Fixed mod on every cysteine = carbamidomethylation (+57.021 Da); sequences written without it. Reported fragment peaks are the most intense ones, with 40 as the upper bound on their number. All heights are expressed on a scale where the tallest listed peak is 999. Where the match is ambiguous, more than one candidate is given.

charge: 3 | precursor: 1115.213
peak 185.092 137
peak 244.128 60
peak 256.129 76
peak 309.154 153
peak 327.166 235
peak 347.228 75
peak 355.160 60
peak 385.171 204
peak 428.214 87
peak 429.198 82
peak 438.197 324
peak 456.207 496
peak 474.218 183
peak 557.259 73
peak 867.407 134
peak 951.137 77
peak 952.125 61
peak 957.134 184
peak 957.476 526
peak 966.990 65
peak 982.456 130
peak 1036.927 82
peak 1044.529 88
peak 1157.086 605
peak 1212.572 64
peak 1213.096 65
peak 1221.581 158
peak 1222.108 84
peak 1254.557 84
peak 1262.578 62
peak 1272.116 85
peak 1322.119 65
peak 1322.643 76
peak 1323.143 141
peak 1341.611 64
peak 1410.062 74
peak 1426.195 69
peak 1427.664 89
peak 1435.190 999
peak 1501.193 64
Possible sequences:
#1 AATTEPETTQPEGVVVNGREEEQTAEEILSK with an M+1 precursor - toss-up
#2 AATTEPETTQPEGVVVN[+0.9840]GREEEQTAEEILSK - long shot
Precursor neutral mass: 3342.617 Da (M+1 peak)
Fragment assignments (best match): 244.13 b3+, 327.17 b4-H2O+, 347.23 y3+, 355.16 internal QPE, 428.21 internal TTQP, 429.20 internal TTEP, 456.21 b5-H2O+, 474.22 b5+, 557.26 internal PETTQ, 957.48 y17-NH3++, 1157.09 y21++, 1426.20 y26-H2O++, 1435.19 y26++

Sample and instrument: The origin of the sample is Homo sapiens. Conditions of this sample: material: cell line; strain: DOV13. Proteins were proteolysed with trypsin. Dissociation method: HCD.